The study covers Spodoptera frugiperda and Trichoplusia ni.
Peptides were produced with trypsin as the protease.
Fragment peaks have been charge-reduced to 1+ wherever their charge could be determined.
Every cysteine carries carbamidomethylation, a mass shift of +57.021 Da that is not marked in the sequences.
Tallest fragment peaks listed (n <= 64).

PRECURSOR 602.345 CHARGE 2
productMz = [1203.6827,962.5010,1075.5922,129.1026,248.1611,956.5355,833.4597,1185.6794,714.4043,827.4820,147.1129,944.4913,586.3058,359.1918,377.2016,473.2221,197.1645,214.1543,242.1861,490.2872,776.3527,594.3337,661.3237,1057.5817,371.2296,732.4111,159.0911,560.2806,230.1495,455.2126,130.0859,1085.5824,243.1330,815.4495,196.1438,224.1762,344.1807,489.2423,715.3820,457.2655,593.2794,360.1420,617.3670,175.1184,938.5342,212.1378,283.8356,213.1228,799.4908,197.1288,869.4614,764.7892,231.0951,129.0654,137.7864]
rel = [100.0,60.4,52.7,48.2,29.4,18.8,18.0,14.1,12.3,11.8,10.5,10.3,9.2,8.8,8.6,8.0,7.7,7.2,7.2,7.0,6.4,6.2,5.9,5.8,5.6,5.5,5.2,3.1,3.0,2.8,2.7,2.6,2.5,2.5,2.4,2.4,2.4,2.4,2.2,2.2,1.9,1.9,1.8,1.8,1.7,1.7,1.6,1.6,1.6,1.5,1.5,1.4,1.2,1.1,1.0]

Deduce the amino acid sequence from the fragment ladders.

Precursor m/z = 602.345, charge = 2+, neutral mass = 1202.675 Da.

y series | from C-terminus | start H2O + H+ (19.018):
y1 147.1129: +128.0951 = K
y2 248.1611: +101.0482 = T
y3 377.2016: +129.0405 = E
y4 490.2872: +113.0856 = L/I
y6 732.4111: +242.1239 = possibly E + L/I, or K + N
y7 833.4597: +101.0486 = T
y8 962.5010: +129.0413 = E
y9 1075.5922: +113.0912 = L/I
From the last y ion to the intact peptide (MH+): 128.09 = K

Take a proton (1.007) as the start and read the b series from the N-terminus:
b2 242.1861: +241.1788 = possibly K + L/I
b3 371.2296: +129.0435 = E
b 714.4043: +343.1747 = an unread stretch
b 827.4820: +113.0777 = L/I
b 956.5355: +129.0535 = E
b 1057.5817: +101.0462 = T
What is left from the last b ion to MH+ less water: 128.09 = K

The steps fix KLET[242.1239]LETK, where a mass stands for residues that they leave open. Any L could be I.

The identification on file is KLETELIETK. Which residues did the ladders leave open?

242.1239 Da is EL, whose residues add up to 242.127.
Total: 1202.676 Da calculated, 1202.675 Da from the precursor.

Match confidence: firm
Interpreted peaks:
129.1026 → y1-H2O
130.0859 → y1-NH3
147.1129 → y1
224.1762 → b2-H2O
230.1495 → y2-H2O
242.1861 → b2
243.1330 → int(LE)
248.1611 → y2
344.1807 → int(LET)
359.1918 → y3-H2O
360.1420 → int(ETE)
371.2296 → b3
377.2016 → y3
457.2655 → int(TELI)
473.2221 → int(LETE)
490.2872 → y4
714.4043 → b6
715.3820 → y6-NH3
732.4111 → y6
799.4908 → a7
815.4495 → y7-H2O
827.4820 → b7
833.4597 → y7
938.5342 → b8-H2O
944.4913 → y8-H2O
956.5355 → b8
962.5010 → y8
1057.5817 → b9
1075.5922 → y9
1203.6827 → parent